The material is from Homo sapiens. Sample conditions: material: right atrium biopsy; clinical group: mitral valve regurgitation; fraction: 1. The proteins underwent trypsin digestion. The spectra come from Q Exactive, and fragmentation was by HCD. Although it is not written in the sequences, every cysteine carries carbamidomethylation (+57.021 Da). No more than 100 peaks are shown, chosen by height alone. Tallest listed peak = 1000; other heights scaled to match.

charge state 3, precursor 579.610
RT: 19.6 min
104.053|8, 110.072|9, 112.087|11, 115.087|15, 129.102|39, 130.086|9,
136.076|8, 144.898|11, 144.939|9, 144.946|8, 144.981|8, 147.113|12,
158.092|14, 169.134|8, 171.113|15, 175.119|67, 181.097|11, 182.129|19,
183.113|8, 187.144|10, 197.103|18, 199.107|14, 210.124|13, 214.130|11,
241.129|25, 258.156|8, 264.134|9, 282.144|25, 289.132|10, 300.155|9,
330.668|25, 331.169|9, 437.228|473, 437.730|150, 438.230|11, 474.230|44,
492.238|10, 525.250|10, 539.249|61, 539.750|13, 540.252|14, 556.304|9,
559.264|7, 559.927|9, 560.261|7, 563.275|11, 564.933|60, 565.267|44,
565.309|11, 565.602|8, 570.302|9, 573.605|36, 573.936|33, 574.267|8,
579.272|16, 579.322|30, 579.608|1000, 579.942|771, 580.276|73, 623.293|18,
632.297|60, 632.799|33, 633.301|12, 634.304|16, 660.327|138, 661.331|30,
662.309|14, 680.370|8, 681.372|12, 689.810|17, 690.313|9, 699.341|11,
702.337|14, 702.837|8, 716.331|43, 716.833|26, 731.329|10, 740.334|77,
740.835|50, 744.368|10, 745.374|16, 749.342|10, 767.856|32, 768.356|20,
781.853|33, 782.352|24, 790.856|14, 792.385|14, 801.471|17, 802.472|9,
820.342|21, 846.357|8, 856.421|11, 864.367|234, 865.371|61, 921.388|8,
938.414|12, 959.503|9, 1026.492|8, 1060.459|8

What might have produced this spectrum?
#1 TRTDSTSDGRPAWMR (0.99)

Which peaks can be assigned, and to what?
579.608	parent 3+
579.942	parent 3+ iso1
437.228	y7 2+
864.367	b8
437.730	y7 2+ iso1
660.327	y5
740.334	y13 2+
580.276	parent 3+ iso2
175.119	y1
539.249	b10 2+
865.371	b8 iso1
632.297	y11 2+
740.835	y13 2+ iso1
474.230	b4
716.331	b13 2+
573.605	parent-H2O 3+
781.853	b14 2+
632.799	y11 2+ iso1
573.936	parent-H2O 3+ iso1
661.331	y5 iso1
716.833	b13 2+ iso1
241.129	b2-NH3
330.668	y5 2+
282.144	y4 2+
782.352	b14 2+ iso1
623.293	b12 2+
689.810	y12 2+
158.092	y1-NH3
662.309	b6
540.252	b10 2+ iso2
539.750	b10 2+ iso1
633.301	y11 2+ iso2
563.275	y4
438.230	y7 2+ iso2
214.130	internal GR
856.421	y7-NH3
112.087	imm R-NH3
289.132	y2-NH3
731.329	b7-H2O
492.238	y3
749.342	b7
690.313	y12 2+ iso1
331.169	y5 2+ iso1
258.156	b2
574.267	parent-H2O 3+ iso2
104.053	imm M
921.388	b9
1060.459	b10-NH3
846.357	b8-H2O

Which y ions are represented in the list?
y1, y3, y4, y5, y7, y11, y12 and y13.

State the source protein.
Cytoplasmic dynein 1 heavy chain 1 (DYNC1H1, Q14204), residues 4364 to 4378.